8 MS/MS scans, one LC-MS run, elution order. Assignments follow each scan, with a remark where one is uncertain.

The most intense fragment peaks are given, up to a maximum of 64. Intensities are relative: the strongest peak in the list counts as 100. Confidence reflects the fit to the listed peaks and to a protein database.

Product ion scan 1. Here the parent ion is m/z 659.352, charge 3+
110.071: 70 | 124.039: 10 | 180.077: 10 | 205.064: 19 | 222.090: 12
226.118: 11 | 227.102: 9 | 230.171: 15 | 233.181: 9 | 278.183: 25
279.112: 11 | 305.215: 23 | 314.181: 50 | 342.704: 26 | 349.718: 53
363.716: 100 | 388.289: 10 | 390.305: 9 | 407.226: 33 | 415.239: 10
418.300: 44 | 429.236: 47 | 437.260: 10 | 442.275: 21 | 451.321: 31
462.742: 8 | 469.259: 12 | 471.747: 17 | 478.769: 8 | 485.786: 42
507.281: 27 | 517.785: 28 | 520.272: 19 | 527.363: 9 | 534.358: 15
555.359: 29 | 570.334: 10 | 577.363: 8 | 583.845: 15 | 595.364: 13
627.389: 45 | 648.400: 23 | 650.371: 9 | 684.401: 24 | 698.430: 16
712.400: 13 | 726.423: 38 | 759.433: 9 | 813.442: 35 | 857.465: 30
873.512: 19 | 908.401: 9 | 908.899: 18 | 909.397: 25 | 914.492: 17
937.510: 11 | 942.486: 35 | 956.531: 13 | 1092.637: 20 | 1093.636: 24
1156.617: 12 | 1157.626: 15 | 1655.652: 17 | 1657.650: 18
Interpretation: (+304.21)-LHEEEPPQNM(+15.99)K(+304.21) (prob. 99%)
Intensity explained: 44%
Fragment annotation:
110.071: 70 [immonium H] | 124.039: 10 [?] | 180.077: 10 [?] | 205.064: 19 [?] | 222.090: 12 [?]
226.118: 11 [?] | 227.102: 9 [?] | 230.171: 15 [?] | 233.181: 9 [?] | 278.183: 25 [b2^2]
279.112: 11 [?] | 305.215: 23 [tag ion] | 314.181: 50 [?] | 342.704: 26 [b3^2] | 349.718: 53 [?]
363.716: 100 [?] | 388.289: 10 [?] | 390.305: 9 [a1] | 407.226: 33 [b4^2] | 415.239: 10 [?]
418.300: 44 [b1] | 429.236: 47 [?] | 437.260: 10 [y5-CH4SO^2] | 442.275: 21 [?] | 451.321: 31 [y1]
462.742: 8 [b5-H2O^2] | 469.259: 12 [y5^2] | 471.747: 17 [b5^2] | 478.769: 8 [?] | 485.786: 42 [y6-CH4SO^2]
507.281: 27 [?] | 517.785: 28 [y6^2] | 520.272: 19 [b6^2] | 527.363: 9 [a2] | 534.358: 15 [y2-CH4SO]
555.359: 29 [b2] | 570.334: 10 [?] | 577.363: 8 [?] | 583.845: 15 [?] | 595.364: 13 [?]
627.389: 45 [?] | 648.400: 23 [y3-CH4SO] | 650.371: 9 [?] | 684.401: 24 [b3] | 698.430: 16 [?]
712.400: 13 [y3] | 726.423: 38 [?] | 759.433: 9 [?] | 813.442: 35 [b4] | 857.465: 30 [?]
873.512: 19 [y5-CH4SO] | 908.401: 9 [?] | 908.899: 18 [?] | 909.397: 25 [?] | 914.492: 17 [a5]
937.510: 11 [y5] | 942.486: 35 [b5] | 956.531: 13 [?] | 1092.637: 20 [?] | 1093.636: 24 [?]
1156.617: 12 [?] | 1157.626: 15 [?] | 1655.652: 17 [?] | 1657.650: 18 [?]

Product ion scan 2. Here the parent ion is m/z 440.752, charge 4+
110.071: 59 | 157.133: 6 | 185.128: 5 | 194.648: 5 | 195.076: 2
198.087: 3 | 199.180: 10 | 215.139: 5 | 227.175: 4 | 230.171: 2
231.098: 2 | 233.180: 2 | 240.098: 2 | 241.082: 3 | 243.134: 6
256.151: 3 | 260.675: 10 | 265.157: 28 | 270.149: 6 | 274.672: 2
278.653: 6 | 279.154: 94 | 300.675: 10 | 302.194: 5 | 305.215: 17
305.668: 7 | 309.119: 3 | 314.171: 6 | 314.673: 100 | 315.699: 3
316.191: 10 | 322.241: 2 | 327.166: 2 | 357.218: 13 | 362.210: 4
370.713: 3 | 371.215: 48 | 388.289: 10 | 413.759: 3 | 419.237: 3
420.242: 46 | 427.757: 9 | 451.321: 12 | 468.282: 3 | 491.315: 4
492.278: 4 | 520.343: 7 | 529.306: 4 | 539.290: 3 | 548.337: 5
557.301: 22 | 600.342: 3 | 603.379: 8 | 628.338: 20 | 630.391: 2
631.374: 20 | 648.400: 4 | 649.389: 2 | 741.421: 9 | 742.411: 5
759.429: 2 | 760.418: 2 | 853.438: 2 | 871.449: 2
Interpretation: (+304.21)-DHALLEEQS(-18.01)K(+304.21) (prob. 90%)
Intensity explained: 79%
Fragment annotation:
110.071: 59 [immonium H] | 157.133: 6 [internal-AL-CO] | 185.128: 5 [internal-AL] | 194.648: 5 [?] | 195.076: 2 [?]
198.087: 3 [internal-QS(-18.01)] | 199.180: 10 [internal-LL-CO] | 215.139: 5 [internal-LE-CO] | 227.175: 4 [internal-LL] | 230.171: 2 [?]
231.098: 2 [?] | 233.180: 2 [?] | 240.098: 2 [?] | 241.082: 3 [?] | 243.134: 6 [internal-LE]
256.151: 3 [?] | 260.675: 10 [y2^2] | 265.157: 28 [?] | 270.149: 6 [b2-H2O^2] | 274.672: 2 [?]
278.653: 6 [?] | 279.154: 94 [b2^2] | 300.675: 10 [?] | 302.194: 5 [?] | 305.215: 17 [tag ion]
305.668: 7 [b3-H2O^2] | 309.119: 3 [?] | 314.171: 6 [?] | 314.673: 100 [b3^2] | 315.699: 3 [y3-H2O^2]
316.191: 10 [y3-NH3^2] | 322.241: 2 [?] | 327.166: 2 [?] | 357.218: 13 [?] | 362.210: 4 [b4-H2O^2]
370.713: 3 [?] | 371.215: 48 [b4^2] | 388.289: 10 [?] | 413.759: 3 [?] | 419.237: 3 [?]
420.242: 46 [b1] | 427.757: 9 [b5^2] | 451.321: 12 [y1] | 468.282: 3 [?] | 491.315: 4 [?]
492.278: 4 [b6^2] | 520.343: 7 [y2] | 529.306: 4 [a2] | 539.290: 3 [b2-H2O] | 548.337: 5 [?]
557.301: 22 [b2] | 600.342: 3 [a3] | 603.379: 8 [?] | 628.338: 20 [b3] | 630.391: 2 [y3-H2O]
631.374: 20 [y3-NH3] | 648.400: 4 [y3] | 649.389: 2 [?] | 741.421: 9 [b4] | 742.411: 5 [?]
759.429: 2 [y4-H2O] | 760.418: 2 [y4-NH3] | 853.438: 2 [?] | 871.449: 2 [?]

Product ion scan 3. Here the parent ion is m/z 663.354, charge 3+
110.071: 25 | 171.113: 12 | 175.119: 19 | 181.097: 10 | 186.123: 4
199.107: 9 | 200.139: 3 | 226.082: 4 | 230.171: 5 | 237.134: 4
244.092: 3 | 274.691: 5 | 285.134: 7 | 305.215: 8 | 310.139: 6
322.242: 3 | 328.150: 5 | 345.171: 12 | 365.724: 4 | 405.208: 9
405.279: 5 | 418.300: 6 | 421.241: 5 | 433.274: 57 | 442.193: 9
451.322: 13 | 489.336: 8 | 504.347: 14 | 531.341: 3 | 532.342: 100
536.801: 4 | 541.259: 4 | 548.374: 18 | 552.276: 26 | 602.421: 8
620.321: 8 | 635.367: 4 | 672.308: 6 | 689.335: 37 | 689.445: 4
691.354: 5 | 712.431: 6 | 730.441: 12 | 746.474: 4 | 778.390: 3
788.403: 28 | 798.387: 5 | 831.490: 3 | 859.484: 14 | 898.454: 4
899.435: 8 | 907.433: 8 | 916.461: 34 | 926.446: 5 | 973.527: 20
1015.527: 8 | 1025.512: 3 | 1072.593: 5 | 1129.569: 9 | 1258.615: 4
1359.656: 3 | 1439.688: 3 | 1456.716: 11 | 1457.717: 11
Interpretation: (+304.21)-QVPTENVQVHFTER (prob. 99%)
Intensity explained: 81%
Fragment annotation:
110.071: 25 [immonium H] | 171.113: 12 [internal-PT-CO] | 175.119: 19 [y1] | 181.097: 10 [internal-PT-H2O] | 186.123: 4 [?]
199.107: 9 [internal-PT] | 200.139: 3 [?] | 226.082: 4 [internal-EN-H2O] | 230.171: 5 [?] | 237.134: 4 [internal-VH]
244.092: 3 [internal-EN] | 274.691: 5 [?] | 285.134: 7 [internal-HF] | 305.215: 8 [tag ion] | 310.139: 6 [internal-PTE-H2O]
322.242: 3 [?] | 328.150: 5 [internal-PTE] | 345.171: 12 [y5^2] | 365.724: 4 [?] | 405.208: 9 [y3]
405.279: 5 [a1] | 418.300: 6 [?] | 421.241: 5 [?] | 433.274: 57 [b1] | 442.193: 9 [internal-PTEN]
451.322: 13 [?] | 489.336: 8 [?] | 504.347: 14 [a2] | 531.341: 3 [?] | 532.342: 100 [b2]
536.801: 4 [?] | 541.259: 4 [internal-PTENV] | 548.374: 18 [?] | 552.276: 26 [y4] | 602.421: 8 [?]
620.321: 8 [?] | 635.367: 4 [?] | 672.308: 6 [y5-NH3] | 689.335: 37 [y5] | 689.445: 4 [?]
691.354: 5 [?] | 712.431: 6 [b4-H2O] | 730.441: 12 [b4] | 746.474: 4 [?] | 778.390: 3 [y13^2]
788.403: 28 [y6] | 798.387: 5 [?] | 831.490: 3 [a5] | 859.484: 14 [b5] | 898.454: 4 [y7-H2O]
899.435: 8 [y7-NH3] | 907.433: 8 [?] | 916.461: 34 [y7] | 926.446: 5 [?] | 973.527: 20 [b6]
1015.527: 8 [y8] | 1025.512: 3 [?] | 1072.593: 5 [b7] | 1129.569: 9 [y9] | 1258.615: 4 [y10]
1359.656: 3 [y11] | 1439.688: 3 [y12-NH3] | 1456.716: 11 [y12] | 1457.717: 11 [y12 13C]

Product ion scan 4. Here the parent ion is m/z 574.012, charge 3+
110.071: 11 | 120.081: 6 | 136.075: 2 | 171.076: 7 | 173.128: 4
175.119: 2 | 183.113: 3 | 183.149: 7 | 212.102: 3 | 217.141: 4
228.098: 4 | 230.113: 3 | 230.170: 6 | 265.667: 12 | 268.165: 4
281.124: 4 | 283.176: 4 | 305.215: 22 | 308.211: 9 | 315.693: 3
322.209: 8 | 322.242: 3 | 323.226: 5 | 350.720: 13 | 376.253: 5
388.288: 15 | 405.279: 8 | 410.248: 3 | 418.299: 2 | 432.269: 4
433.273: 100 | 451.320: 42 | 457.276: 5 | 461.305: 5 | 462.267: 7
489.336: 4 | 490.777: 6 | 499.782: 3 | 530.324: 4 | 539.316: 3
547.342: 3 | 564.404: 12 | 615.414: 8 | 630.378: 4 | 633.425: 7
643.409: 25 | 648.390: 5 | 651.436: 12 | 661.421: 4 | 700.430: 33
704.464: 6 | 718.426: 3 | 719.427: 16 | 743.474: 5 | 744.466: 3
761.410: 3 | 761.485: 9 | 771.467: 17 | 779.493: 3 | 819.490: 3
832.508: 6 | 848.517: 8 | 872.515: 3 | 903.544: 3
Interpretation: (+304.21)-QPLGATSGAS(-18.01)LK(+304.21) (prob. 65%) or (+304.21)-QPLGATS(-18.01)GASLK(+304.21) (prob. 20%) or other (prob. 15%)
Fragment annotation (first sequence):
110.071: 11 [?] | 120.081: 6 [?] | 136.075: 2 [?] | 171.076: 7 [?] | 173.128: 4 [?]
175.119: 2 [?] | 183.113: 3 [internal-S(-18.01)L] | 183.149: 7 [?] | 212.102: 3 [internal-GAT-H2O] | 217.141: 4 [?]
228.098: 4 [?] | 230.113: 3 [internal-GAT] | 230.170: 6 [?] | 265.667: 12 [?] | 268.165: 4 [internal-PLG]
281.124: 4 [?] | 283.176: 4 [?] | 305.215: 22 [tag ion] | 308.211: 9 [y3-H2O^2] | 315.693: 3 [?]
322.209: 8 [?] | 322.242: 3 [?] | 323.226: 5 [?] | 350.720: 13 [?] | 376.253: 5 [?]
388.288: 15 [?] | 405.279: 8 [a1] | 410.248: 3 [?] | 418.299: 2 [?] | 432.269: 4 [?]
433.273: 100 [b1] | 451.320: 42 [y1] | 457.276: 5 [?] | 461.305: 5 [?] | 462.267: 7 [?]
489.336: 4 [?] | 490.777: 6 [?] | 499.782: 3 [?] | 530.324: 4 [b2] | 539.316: 3 [y9^2]
547.342: 3 [?] | 564.404: 12 [y2] | 615.414: 8 [a3] | 630.378: 4 [?] | 633.425: 7 [y3]
643.409: 25 [b3] | 648.390: 5 [?] | 651.436: 12 [?] | 661.421: 4 [?] | 700.430: 33 [b4]
704.464: 6 [y4] | 718.426: 3 [?] | 719.427: 16 [?] | 743.474: 5 [y5-H2O] | 744.466: 3 [?]
761.410: 3 [?] | 761.485: 9 [y5] | 771.467: 17 [b5] | 779.493: 3 [?] | 819.490: 3 [?]
832.508: 6 [?] | 848.517: 8 [y6] | 872.515: 3 [b6] | 903.544: 3 [?]

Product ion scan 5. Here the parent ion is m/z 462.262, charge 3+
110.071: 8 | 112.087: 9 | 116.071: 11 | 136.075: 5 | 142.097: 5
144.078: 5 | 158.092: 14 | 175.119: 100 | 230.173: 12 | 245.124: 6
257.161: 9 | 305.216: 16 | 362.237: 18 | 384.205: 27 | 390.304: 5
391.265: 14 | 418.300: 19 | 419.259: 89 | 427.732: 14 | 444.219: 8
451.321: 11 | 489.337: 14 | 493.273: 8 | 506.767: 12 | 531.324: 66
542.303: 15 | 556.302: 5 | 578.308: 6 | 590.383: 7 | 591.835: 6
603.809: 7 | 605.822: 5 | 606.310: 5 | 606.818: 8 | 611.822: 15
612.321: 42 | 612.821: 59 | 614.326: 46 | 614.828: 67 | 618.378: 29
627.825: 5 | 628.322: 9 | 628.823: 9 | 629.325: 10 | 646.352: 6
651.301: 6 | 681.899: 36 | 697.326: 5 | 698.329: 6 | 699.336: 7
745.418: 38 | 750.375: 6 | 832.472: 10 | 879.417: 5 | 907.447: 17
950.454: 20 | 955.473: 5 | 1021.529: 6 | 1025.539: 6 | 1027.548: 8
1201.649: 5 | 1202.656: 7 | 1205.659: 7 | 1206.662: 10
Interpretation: (+304.21)-IAEVDASVVR plus a sodium ion in place of a proton (+21.982 Da), site not determined (prob. 90%)
Fragment annotation:
110.071: 8 [?] | 112.087: 9 [immonium R-NH3] | 116.071: 11 [?] | 136.075: 5 [?] | 142.097: 5 [?]
144.078: 5 [?] | 158.092: 14 [y1-NH3] | 175.119: 100 [y1] | 230.173: 12 [?] | 245.124: 6 [?]
257.161: 9 [y2-NH3] | 305.216: 16 [tag ion] | 362.237: 18 [?] | 384.205: 27 [y7^2] | 390.304: 5 [a1]
391.265: 14 [?] | 418.300: 19 [b1] | 419.259: 89 [?] | 427.732: 14 [?] | 444.219: 8 [?]
451.321: 11 [?] | 489.337: 14 [b2] | 493.273: 8 [?] | 506.767: 12 [?] | 531.324: 66 [y5]
542.303: 15 [?] | 556.302: 5 [?] | 578.308: 6 [?] | 590.383: 7 [a3] | 591.835: 6 [?]
603.809: 7 [?] | 605.822: 5 [?] | 606.310: 5 [?] | 606.818: 8 [?] | 611.822: 15 [?]
612.321: 42 [?] | 612.821: 59 [?] | 614.326: 46 [?] | 614.828: 67 [?] | 618.378: 29 [b3]
627.825: 5 [?] | 628.322: 9 [?] | 628.823: 9 [?] | 629.325: 10 [?] | 646.352: 6 [?]
651.301: 6 [y6-NH3] | 681.899: 36 [?] | 697.326: 5 [?] | 698.329: 6 [?] | 699.336: 7 [?]
745.418: 38 [?] | 750.375: 6 [y7-NH3] | 832.472: 10 [?] | 879.417: 5 [y8-NH3] | 907.447: 17 [?]
950.454: 20 [y9-NH3] | 955.473: 5 [?] | 1021.529: 6 [?] | 1025.539: 6 [?] | 1027.548: 8 [?]
1201.649: 5 [?] | 1202.656: 7 [?] | 1205.659: 7 [?] | 1206.662: 10 [?]

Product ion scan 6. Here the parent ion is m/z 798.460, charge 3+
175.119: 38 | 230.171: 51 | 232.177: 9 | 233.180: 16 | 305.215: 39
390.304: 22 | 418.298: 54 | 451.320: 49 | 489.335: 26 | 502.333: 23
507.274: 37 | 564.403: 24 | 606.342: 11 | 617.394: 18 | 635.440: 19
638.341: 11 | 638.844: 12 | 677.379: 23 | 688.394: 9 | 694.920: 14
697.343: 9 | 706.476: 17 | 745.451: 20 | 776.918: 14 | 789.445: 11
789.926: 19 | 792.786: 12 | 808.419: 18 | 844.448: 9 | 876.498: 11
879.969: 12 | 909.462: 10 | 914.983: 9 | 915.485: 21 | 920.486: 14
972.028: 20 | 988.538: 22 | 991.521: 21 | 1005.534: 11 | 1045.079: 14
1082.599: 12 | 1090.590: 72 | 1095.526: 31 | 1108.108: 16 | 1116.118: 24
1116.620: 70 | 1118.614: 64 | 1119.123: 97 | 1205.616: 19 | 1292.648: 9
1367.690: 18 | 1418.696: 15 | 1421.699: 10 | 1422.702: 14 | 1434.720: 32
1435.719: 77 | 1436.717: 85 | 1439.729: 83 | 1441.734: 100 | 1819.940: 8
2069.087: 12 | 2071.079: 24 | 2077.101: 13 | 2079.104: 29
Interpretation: (+304.21)-LAQQMEN(+0.98)RPSVQAALK(+304.21) (prob. 35%) or (+304.21)-LAQQMENRPSVQ(+0.98)AALK(+304.21) (prob. 35%) or (+304.21)-LAQQMENRPSVQAALK(+304.21) with an M+1 precursor (prob. 15%) or other (prob. 15%)
Fragment annotation (first sequence):
175.119: 38 [?] | 230.171: 51 [?] | 232.177: 9 [?] | 233.180: 16 [?] | 305.215: 39 [tag ion]
390.304: 22 [a1] | 418.298: 54 [b1] | 451.320: 49 [y1] | 489.335: 26 [b2] | 502.333: 23 [?]
507.274: 37 [?] | 564.403: 24 [y2] | 606.342: 11 [?] | 617.394: 18 [b3] | 635.440: 19 [y3]
638.341: 11 [?] | 638.844: 12 [b8^2] | 677.379: 23 [?] | 688.394: 9 [?] | 694.920: 14 [y10^2]
697.343: 9 [?] | 706.476: 17 [y4] | 745.451: 20 [b4] | 776.918: 14 [?] | 789.445: 11 [?]
789.926: 19 [?] | 792.786: 12 [precursor-NH3^3] | 808.419: 18 [?] | 844.448: 9 [b12^2] | 876.498: 11 [b5]
879.969: 12 [b13^2] | 909.462: 10 [?] | 914.983: 9 [?] | 915.485: 21 [b14^2] | 920.486: 14 [?]
972.028: 20 [b15^2] | 988.538: 22 [y15^2] | 991.521: 21 [?] | 1005.534: 11 [b6] | 1045.079: 14 [?]
1082.599: 12 [?] | 1090.590: 72 [?] | 1095.526: 31 [?] | 1108.108: 16 [?] | 1116.118: 24 [?]
1116.620: 70 [?] | 1118.614: 64 [?] | 1119.123: 97 [?] | 1205.616: 19 [?] | 1292.648: 9 [?]
1367.690: 18 [?] | 1418.696: 15 [?] | 1421.699: 10 [?] | 1422.702: 14 [?] | 1434.720: 32 [?]
1435.719: 77 [?] | 1436.717: 85 [?] | 1439.729: 83 [?] | 1441.734: 100 [?] | 1819.940: 8 [?]
2069.087: 12 [?] | 2071.079: 24 [?] | 2077.101: 13 [?] | 2079.104: 29 [?]

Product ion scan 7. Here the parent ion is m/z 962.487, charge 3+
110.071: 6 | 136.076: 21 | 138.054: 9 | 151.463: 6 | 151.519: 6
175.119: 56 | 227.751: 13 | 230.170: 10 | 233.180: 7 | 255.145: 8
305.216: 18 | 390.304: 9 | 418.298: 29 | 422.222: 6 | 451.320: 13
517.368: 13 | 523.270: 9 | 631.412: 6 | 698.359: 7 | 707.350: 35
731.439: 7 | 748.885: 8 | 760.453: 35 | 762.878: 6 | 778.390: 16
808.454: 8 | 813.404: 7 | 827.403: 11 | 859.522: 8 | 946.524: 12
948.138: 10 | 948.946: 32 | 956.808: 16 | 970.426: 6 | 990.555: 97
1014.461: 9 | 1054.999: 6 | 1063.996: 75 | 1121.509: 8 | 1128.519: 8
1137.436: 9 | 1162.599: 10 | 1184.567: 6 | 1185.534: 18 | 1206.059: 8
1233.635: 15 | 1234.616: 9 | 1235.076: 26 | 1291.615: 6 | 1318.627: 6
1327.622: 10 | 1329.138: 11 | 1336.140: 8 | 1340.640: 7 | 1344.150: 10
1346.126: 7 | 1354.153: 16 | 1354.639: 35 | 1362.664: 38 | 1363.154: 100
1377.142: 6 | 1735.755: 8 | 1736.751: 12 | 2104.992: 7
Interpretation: (+304.21)-NVIGLQMGTNR(+14.02)GASQAGMTGYGMPR (prob. 30%) or other (prob. 70%)
Fragment annotation:
110.071: 6 [?] | 136.076: 21 [immonium Y] | 138.054: 9 [?] | 151.463: 6 [?] | 151.519: 6 [?]
175.119: 56 [y1] | 227.751: 13 [?] | 230.170: 10 [?] | 233.180: 7 [?] | 255.145: 8 [y2-NH3]
305.216: 18 [tag ion] | 390.304: 9 [?] | 418.298: 29 [?] | 422.222: 6 [?] | 451.320: 13 [?]
517.368: 13 [?] | 523.270: 9 [?] | 631.412: 6 [b3] | 698.359: 7 [?] | 707.350: 35 [?]
731.439: 7 [?] | 748.885: 8 [?] | 760.453: 35 [?] | 762.878: 6 [?] | 778.390: 16 [?]
808.454: 8 [?] | 813.404: 7 [?] | 827.403: 11 [?] | 859.522: 8 [?] | 946.524: 12 [?]
948.138: 10 [?] | 948.946: 32 [?] | 956.808: 16 [precursor-NH3^3] | 970.426: 6 [y19-NH3^2] | 990.555: 97 [?]
1014.461: 9 [?] | 1054.999: 6 [?] | 1063.996: 75 [?] | 1121.509: 8 [?] | 1128.519: 8 [?]
1137.436: 9 [?] | 1162.599: 10 [?] | 1184.567: 6 [y23^2] | 1185.534: 18 [?] | 1206.059: 8 [?]
1233.635: 15 [b22-NH3^2] | 1234.616: 9 [?] | 1235.076: 26 [?] | 1291.615: 6 [?] | 1318.627: 6 [?]
1327.622: 10 [?] | 1329.138: 11 [?] | 1336.140: 8 [?] | 1340.640: 7 [?] | 1344.150: 10 [?]
1346.126: 7 [?] | 1354.153: 16 [?] | 1354.639: 35 [?] | 1362.664: 38 [?] | 1363.154: 100 [?]
1377.142: 6 [?] | 1735.755: 8 [?] | 1736.751: 12 [?] | 2104.992: 7 [?]

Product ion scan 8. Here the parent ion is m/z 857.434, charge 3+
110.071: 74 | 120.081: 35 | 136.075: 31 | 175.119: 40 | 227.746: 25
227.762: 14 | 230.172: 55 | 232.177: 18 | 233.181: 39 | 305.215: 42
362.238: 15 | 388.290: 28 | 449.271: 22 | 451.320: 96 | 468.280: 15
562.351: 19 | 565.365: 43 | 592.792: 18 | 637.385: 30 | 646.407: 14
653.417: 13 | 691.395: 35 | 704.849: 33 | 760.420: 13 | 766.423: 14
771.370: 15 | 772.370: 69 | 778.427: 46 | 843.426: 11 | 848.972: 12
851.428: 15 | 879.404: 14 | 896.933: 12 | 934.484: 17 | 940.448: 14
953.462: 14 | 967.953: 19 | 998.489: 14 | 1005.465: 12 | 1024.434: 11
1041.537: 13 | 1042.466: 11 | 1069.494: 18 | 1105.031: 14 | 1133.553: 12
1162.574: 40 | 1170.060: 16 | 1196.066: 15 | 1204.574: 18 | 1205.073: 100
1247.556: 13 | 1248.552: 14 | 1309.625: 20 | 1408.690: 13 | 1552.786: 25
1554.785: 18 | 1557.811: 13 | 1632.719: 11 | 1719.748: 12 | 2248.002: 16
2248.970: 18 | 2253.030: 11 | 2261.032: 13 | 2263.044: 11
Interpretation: (+304.21)-GSLESPATDVFGSTEEGEK(+304.21), carrying a sodium ion in place of a proton (+21.982 Da) at an undetermined site (prob. 90%)
Fragment annotation:
110.071: 74 [?] | 120.081: 35 [immonium F] | 136.075: 31 [?] | 175.119: 40 [?] | 227.746: 25 [?]
227.762: 14 [?] | 230.172: 55 [?] | 232.177: 18 [?] | 233.181: 39 [?] | 305.215: 42 [tag ion]
362.238: 15 [b1] | 388.290: 28 [?] | 449.271: 22 [b2] | 451.320: 96 [y1] | 468.280: 15 [?]
562.351: 19 [b3] | 565.365: 43 [?] | 592.792: 18 [?] | 637.385: 30 [y3] | 646.407: 14 [?]
653.417: 13 [?] | 691.395: 35 [b4] | 704.849: 33 [y10^2] | 760.420: 13 [b5-H2O] | 766.423: 14 [y4]
771.370: 15 [?] | 772.370: 69 [?] | 778.427: 46 [b5] | 843.426: 11 [?] | 848.972: 12 [?]
851.428: 15 [precursor-H2O^3] | 879.404: 14 [?] | 896.933: 12 [y14^2] | 934.484: 17 [?] | 940.448: 14 [y15^2]
953.462: 14 [?] | 967.953: 19 [?] | 998.489: 14 [?] | 1005.465: 12 [?] | 1024.434: 11 [?]
1041.537: 13 [?] | 1042.466: 11 [?] | 1069.494: 18 [?] | 1105.031: 14 [y18^2] | 1133.553: 12 [?]
1162.574: 40 [?] | 1170.060: 16 [?] | 1196.066: 15 [?] | 1204.574: 18 [?] | 1205.073: 100 [?]
1247.556: 13 [?] | 1248.552: 14 [?] | 1309.625: 20 [y9] | 1408.690: 13 [y10] | 1552.786: 25 [b13]
1554.785: 18 [?] | 1557.811: 13 [?] | 1632.719: 11 [?] | 1719.748: 12 [?] | 2248.002: 16 [?]
2248.970: 18 [?] | 2253.030: 11 [?] | 2261.032: 13 [?] | 2263.044: 11 [?]

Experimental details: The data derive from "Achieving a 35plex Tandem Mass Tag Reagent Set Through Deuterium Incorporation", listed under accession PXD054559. Sample species: Homo sapiens. Conditions of this sample: material: cells. The sample was digested using trypsin. Spectra were acquired by HCD fragmentation.